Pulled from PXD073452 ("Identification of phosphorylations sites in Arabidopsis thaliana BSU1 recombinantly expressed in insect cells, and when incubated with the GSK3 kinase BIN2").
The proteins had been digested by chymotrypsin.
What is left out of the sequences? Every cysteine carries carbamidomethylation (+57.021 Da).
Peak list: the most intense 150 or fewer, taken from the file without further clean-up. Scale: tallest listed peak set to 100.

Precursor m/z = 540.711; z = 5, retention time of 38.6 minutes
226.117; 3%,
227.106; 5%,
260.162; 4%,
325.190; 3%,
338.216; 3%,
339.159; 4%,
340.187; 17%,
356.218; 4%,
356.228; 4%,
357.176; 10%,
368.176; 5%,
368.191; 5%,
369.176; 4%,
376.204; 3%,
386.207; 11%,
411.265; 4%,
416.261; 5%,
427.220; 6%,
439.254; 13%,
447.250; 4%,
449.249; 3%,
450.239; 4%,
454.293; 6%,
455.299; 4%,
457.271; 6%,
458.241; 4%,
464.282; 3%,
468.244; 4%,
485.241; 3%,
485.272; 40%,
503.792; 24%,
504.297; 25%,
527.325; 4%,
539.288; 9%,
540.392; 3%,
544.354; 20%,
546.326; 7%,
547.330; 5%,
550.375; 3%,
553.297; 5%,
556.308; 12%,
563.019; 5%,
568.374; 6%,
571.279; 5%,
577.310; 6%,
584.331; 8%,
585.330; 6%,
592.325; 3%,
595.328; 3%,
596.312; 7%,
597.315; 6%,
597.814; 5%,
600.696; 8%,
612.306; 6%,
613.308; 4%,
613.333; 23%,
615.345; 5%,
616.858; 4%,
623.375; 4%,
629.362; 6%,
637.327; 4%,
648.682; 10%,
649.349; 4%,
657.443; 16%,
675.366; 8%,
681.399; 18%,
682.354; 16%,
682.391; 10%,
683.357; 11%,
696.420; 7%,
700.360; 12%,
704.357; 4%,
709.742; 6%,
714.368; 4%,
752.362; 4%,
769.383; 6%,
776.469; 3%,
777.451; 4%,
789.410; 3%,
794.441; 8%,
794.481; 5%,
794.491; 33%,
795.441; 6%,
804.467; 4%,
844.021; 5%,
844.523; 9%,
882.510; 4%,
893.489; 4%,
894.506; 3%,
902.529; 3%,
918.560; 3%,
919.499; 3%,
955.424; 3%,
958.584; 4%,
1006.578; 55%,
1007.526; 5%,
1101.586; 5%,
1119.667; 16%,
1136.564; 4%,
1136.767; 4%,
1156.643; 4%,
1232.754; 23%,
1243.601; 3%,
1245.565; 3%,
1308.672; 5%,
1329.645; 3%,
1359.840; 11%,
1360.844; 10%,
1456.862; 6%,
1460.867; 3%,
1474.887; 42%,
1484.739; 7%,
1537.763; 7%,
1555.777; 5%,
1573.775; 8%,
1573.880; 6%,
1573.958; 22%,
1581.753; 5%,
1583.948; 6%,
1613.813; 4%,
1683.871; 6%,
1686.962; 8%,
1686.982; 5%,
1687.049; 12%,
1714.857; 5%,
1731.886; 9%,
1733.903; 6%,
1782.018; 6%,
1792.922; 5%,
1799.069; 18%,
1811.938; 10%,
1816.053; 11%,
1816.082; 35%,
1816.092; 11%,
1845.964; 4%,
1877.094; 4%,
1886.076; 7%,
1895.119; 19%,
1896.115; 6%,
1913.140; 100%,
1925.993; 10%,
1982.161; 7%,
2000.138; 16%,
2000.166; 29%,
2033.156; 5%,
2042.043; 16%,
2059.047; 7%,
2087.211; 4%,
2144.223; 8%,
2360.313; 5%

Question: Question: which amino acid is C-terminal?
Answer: L/I = leucine or isoleucine.

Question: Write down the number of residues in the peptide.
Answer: Residue count: 24.

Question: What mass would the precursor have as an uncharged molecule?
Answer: Subtract 1.00728 from the m/z and multiply the result by 5: 2698.519 Da.

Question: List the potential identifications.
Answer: KQEVAGSSPELVNKLIPDHIKRQL
Probability correct: 99%

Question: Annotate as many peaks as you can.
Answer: 260.162: y2; 340.187: int(PEL); 356.228: int(NKL); 357.176: int(QEV); 368.191: b3-H2O; 386.207: b3; 416.261: y3; 427.220: int(SPEL); 439.254: int(PELV); 454.293: y11+++; 455.299: int(LVNK); 468.244: b4-NH3; 485.272: b4; 503.792: y8++; 504.297: y8++ iso1; 527.325: y4-NH3; 544.354: y4; 553.297: int(PELVN); 556.308: b5; 563.019: y14+++; 595.328: b6-H2O; 596.312: b6-NH3; 613.333: b6; 657.443: y5; 681.399: int(PELVNK); 682.354: b7-H2O; 683.357: b7-H2O iso1; 700.360: b7; 769.383: b8-H2O; 794.491: y6; 844.021: y14++; 844.523: y14++ iso1; 1006.578: y8; 1119.667: y9; 1232.754: y10; 1456.862: y12-H2O; 1474.887: y12; 1573.958: y13; 1687.049: y14; 1799.069: y15-NH3; 1816.082: y15; 1895.119: y16-H2O; 1896.115: y16-H2O iso1; 1913.140: y16; 1982.161: y17-H2O; 2000.166: y17; 2087.211: y18; 2144.223: y19

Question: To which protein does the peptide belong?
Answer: Shaggy-related protein kinase eta (ASK7, Q39011), residues 347 to 370 (other genes whose proteins hold it: 2).

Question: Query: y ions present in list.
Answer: y2, y3, y4, y5, y6, y8, y9, y10, y11, y12, y13, y14, y15, y16, y17, y18 and y19.